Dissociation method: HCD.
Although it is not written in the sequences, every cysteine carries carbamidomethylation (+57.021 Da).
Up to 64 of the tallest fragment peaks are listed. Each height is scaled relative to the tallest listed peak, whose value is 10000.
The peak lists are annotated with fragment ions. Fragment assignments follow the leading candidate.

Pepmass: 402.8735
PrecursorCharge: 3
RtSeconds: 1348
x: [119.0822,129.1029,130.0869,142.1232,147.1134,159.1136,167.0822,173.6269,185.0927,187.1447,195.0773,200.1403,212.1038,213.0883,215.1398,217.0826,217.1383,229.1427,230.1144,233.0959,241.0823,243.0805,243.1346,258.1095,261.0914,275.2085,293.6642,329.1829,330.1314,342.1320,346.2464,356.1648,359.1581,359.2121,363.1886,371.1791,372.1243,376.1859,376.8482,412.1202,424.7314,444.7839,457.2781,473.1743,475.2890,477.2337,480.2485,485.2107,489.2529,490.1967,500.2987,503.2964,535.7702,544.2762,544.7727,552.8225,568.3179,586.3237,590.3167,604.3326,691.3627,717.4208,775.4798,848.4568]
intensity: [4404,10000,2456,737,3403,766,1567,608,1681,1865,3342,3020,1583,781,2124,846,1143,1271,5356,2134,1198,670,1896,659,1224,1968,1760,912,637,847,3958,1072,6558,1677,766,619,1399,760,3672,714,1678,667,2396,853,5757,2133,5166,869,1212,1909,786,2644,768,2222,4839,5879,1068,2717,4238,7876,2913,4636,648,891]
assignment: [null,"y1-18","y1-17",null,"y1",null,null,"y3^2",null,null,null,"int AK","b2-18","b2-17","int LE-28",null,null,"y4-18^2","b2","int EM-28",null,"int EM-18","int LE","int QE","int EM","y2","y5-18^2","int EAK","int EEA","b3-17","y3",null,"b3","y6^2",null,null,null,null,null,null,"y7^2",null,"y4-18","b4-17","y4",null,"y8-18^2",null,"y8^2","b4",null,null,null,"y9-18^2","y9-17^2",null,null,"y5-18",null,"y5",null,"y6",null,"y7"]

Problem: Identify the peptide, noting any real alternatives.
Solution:
1) TQEMLEEAKK: 99%

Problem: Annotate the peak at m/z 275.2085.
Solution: The annotation at m/z 275.2085 is y2, which stands for the last 2 residues (KK), charge 1+.

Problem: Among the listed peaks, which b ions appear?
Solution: b2, b3 and b4.

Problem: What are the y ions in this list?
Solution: y1, y2, y3, y4, y5, y6, y7 and y8.